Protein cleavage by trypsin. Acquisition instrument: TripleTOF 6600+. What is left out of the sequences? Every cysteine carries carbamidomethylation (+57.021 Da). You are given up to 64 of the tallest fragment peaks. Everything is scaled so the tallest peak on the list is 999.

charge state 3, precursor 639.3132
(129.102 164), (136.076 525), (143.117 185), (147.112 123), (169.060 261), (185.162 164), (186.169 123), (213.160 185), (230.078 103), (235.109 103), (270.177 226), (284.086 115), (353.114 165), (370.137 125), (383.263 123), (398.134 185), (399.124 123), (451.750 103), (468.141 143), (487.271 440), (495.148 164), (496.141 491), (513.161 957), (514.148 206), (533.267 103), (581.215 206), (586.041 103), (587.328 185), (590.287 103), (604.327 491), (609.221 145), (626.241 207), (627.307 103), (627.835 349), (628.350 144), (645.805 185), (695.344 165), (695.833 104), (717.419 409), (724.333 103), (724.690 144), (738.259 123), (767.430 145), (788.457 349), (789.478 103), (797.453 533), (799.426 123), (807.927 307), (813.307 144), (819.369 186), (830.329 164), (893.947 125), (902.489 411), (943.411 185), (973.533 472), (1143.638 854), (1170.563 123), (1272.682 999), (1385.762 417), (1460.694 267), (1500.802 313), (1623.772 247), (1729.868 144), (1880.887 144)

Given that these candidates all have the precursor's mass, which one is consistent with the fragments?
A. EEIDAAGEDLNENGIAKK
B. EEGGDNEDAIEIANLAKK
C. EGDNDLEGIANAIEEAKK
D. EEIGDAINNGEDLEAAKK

C

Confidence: 0.99
Fragment assignments: y1-H2O (129.102), y1 (147.112), b2-H2O (169.060), int(DN) (230.078), b3-H2O (284.086), b4-H2O (398.134), y8 2+ (451.750), y9 2+ (487.271), b5-H2O (513.161), b5-NH3 (514.148), y5 (604.327), b6-H2O (626.241), y12-H2O 2+ (627.835), y6 (717.419), y7 (788.457), y15 2+ (807.927), b8 (830.329), y17 2+ (893.947), y8 (902.489), b9 (943.411), y9 (973.533), y11 (1143.638), y12 (1272.682), y13 (1385.762), y14 (1500.802), y16 (1729.868)